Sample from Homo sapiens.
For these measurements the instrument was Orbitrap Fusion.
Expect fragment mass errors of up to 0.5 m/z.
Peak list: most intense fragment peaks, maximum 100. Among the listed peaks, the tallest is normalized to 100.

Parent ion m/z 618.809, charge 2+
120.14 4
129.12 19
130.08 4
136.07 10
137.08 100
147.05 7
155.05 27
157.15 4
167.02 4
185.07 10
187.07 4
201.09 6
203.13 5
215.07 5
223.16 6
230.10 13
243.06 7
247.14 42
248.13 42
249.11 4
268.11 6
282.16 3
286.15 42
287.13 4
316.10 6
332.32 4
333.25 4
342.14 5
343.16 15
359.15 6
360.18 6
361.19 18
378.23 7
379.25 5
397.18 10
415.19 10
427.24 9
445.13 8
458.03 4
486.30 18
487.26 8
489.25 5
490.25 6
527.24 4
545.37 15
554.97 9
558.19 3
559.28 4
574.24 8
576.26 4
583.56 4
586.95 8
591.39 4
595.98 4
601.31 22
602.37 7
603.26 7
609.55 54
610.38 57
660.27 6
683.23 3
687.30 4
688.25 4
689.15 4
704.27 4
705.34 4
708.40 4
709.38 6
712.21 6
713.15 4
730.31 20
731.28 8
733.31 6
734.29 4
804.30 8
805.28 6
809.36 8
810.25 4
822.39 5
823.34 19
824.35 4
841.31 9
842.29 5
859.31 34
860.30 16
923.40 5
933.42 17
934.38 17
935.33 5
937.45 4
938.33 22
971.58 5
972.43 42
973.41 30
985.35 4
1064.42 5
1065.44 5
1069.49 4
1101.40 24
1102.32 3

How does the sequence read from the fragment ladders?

The precursor ion (m/z 618.809, charge 2+) has a neutral mass of 1235.603 Da.

Starting from water plus a proton (19.018), the y series reads from the C-terminus:
y(n) 155.05: +136.03 = a stretch of undetermined residues
y(n) 286.15: +131.10 = M
y(n) 415.19: +129.04 = E
y(n) 486.30: +71.11 = A
y(n) 601.31: +115.01 = D
y(n) 730.31: +129.00 = E
y(n) 859.31: +129.00 = E
y(n) 972.43: +113.12 = L/I
Delta (MH+ - last y): 264.18 = a gap that could be T + Y

b series, read from the N-terminus, beginning at a proton (1.007):
b(n) 378.23: +377.22 = a stretch of undetermined residues
b(n) 822.39: +444.16 = a stretch of undetermined residues
The last b ion falls 396.21 short of MH+ minus water, which corresponds to a stretch of undetermined residues

The steps fix [264.18]LEEDAEM[136.03], where a mass stands for residues that they leave open. I and L are not distinguished.

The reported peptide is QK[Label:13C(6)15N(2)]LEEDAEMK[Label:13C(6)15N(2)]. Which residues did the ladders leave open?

QK[Label:13C(6)15N(2)] weighs 264.168, for the gap of 264.18.
K[Label:13C(6)15N(2)] weighs 136.109, for the gap of 136.03.
The peptide's calculated mass is 1235.604 Da.

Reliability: secure, 99%
Labelled peaks: 137.08: y1-H2O; 155.05: y1; 247.14: b2-H2O; 248.13: b2-NH3; 268.11: y2-H2O; 286.15: y2; 360.18: b3-H2O; 361.19: b3-NH3; 378.23: b3; 397.18: y3-H2O; 415.19: y3; 486.30: y4; 487.26: y4 isotope; 489.25: b4-H2O; 490.25: b4-NH3; 554.97: y9 2+; 601.31: y5; 602.37: y5 isotope; 609.55: p-H2O 2+; 712.21: y6-H2O; 730.31: y6; 731.28: y6 isotope; 733.31: b6-H2O; 804.30: b7-H2O; 822.39: b7; 841.31: y7-H2O; 859.31: y7; 860.30: y7 isotope; 923.40: a8; 933.42: b8-H2O; 972.43: y8; 973.41: y8 isotope; 1064.42: b9-H2O; 1065.44: b9-NH3